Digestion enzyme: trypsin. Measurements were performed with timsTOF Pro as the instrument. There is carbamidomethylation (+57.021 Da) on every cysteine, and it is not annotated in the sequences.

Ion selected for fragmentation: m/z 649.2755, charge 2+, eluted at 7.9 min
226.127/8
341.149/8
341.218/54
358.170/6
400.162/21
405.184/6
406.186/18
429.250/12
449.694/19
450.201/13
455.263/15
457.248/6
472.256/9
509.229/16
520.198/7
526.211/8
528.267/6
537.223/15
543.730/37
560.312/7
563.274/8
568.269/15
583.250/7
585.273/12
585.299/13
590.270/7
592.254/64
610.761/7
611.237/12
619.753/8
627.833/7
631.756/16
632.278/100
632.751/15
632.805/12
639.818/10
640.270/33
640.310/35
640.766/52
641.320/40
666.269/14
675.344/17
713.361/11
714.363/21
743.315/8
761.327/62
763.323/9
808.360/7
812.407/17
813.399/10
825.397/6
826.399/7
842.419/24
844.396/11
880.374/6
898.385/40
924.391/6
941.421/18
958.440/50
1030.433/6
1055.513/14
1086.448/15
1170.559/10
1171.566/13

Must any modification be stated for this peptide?
No, nothing to report.

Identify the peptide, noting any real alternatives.
NPGMHEPECAR (very high, 99%)

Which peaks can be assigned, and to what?
406.186 y3
632.278 y5
761.327 y6
898.385 y7
449.694 y7++
1086.448 y9
543.730 y9++
592.254 y10++
400.162 b4
537.223 b5
666.269 b6
763.323 b7
743.315 y6-H2O
880.374 y7-H2O
583.250 y10-H2O++
520.198 b5-NH3
509.229 a5
640.270 parent-H2O++
640.766 parent-NH3++
Another precursor seems to contribute: KDNVQQMNPPK (2+), giving y3 341.218, y4 455.263, b5 585.299, b6 713.361, y6 714.363, y7 842.419, b7 844.396, b8 958.440, y10 1170.559